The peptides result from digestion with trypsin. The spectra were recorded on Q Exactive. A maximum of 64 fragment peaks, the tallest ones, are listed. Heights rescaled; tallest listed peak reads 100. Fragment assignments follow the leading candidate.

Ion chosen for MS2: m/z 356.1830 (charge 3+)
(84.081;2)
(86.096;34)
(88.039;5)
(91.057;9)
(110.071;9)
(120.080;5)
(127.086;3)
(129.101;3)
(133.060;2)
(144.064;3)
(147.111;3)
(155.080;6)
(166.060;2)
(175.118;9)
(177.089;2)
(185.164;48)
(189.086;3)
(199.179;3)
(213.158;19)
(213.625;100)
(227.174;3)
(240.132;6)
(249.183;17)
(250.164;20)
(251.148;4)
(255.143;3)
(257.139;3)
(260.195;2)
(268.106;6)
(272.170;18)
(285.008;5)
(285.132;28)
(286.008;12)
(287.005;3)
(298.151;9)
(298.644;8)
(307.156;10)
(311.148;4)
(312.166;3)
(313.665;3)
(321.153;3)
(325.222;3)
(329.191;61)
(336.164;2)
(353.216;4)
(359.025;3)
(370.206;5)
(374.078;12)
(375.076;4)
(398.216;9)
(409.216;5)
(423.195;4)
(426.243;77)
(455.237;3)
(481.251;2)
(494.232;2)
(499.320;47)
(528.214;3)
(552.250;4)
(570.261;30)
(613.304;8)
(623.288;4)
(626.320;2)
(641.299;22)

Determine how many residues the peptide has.
10 residues in total.

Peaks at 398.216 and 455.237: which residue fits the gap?
Delta = 57.021; match: glycine (G) (residue mass 57.021).

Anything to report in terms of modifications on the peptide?
Nope.

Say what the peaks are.
175.118 y1 +R, 272.170 y2 +P, 329.191 y3 +G, 426.243 y4 +P, 213.625 y4²⁺, 285.132 b2 +FH, 398.216 b3 +L, 455.237 b4 +G, 570.261 b5 +D, 641.299 b6 +A, 321.153 b6²⁺, 255.143 y2-NH3, 312.166 y3-NH3, 409.216 y4-NH3, 552.250 b5-H2O, 623.288 b6-H2O, 257.139 a2, 613.304 a6, 127.086 internal PG-CO, 155.080 internal PG, 251.148 internal HL, 423.195 internal HLGD, 86.096 imm. L/I, 88.039 imm. D, 110.071 imm. H, 120.080 imm. F

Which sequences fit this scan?
FHLGDAPGPR
Reliability: 99%

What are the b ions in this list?
b2, b3, b4, b5 and b6.

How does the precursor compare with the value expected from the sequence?
Compared with the calculated m/z (356.1858), the error amounts to -7.9 ppm.